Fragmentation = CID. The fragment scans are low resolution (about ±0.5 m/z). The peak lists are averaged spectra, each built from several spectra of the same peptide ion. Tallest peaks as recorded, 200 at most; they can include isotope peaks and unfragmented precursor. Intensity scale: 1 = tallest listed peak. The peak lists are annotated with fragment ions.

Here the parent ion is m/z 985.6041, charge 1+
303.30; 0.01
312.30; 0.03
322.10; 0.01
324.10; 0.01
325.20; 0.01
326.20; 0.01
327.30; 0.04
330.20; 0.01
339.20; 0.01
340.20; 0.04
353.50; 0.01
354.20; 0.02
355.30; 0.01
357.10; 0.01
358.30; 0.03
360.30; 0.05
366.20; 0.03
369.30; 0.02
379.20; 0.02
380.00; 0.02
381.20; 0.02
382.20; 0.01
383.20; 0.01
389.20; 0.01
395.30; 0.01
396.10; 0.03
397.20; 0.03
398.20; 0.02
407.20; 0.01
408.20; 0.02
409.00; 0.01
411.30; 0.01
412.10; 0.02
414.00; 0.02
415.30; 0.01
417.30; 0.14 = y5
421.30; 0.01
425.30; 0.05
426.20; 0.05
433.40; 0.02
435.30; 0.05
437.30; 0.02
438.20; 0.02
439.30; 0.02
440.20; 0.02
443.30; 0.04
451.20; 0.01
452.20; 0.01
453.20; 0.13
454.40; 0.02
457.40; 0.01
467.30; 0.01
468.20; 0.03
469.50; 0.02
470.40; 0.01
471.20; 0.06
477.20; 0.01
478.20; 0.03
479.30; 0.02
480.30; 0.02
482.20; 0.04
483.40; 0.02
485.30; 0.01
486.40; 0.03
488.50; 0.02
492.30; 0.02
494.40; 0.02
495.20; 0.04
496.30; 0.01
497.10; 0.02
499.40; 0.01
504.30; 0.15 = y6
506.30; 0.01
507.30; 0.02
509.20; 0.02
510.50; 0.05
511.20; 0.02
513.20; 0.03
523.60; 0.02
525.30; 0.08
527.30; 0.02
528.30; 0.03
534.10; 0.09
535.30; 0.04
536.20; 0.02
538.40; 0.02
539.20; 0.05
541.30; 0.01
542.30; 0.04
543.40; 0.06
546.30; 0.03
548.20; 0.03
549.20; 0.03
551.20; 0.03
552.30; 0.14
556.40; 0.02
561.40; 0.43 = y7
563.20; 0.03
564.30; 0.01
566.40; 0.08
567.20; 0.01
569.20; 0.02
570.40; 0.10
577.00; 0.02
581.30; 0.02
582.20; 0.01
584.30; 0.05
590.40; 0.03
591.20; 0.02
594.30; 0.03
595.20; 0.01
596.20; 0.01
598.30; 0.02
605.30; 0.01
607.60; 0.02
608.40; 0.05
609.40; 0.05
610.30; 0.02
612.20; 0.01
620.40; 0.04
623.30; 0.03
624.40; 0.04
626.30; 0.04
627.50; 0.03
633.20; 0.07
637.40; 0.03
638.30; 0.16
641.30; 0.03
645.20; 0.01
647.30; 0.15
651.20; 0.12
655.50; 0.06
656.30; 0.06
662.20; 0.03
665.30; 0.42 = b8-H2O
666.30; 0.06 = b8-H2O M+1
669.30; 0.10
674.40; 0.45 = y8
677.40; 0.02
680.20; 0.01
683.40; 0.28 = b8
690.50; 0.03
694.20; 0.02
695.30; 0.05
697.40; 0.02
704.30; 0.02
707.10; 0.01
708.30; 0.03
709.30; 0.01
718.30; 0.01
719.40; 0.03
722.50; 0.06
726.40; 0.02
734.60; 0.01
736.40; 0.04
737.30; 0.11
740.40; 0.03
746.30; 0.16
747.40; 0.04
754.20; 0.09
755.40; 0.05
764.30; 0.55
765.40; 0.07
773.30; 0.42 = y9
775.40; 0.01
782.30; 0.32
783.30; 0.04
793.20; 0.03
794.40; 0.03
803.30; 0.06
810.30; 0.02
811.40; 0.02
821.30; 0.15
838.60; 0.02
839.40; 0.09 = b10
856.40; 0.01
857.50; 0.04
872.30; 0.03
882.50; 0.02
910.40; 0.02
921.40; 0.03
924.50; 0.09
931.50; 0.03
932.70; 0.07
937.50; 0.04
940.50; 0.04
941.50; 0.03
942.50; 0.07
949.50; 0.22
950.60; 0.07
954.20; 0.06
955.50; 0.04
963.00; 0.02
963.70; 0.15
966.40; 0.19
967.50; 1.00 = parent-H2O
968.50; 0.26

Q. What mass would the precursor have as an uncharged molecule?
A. Mass (neutral) 984.597 Da, computed as (m/z − 1.00728) × 1.

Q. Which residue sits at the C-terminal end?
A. Lysine, written K.

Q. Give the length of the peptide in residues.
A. Number of residues: 11.

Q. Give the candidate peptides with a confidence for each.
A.
#1 LVVLGSGGVGK	very high

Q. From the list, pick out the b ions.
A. b8 and b10.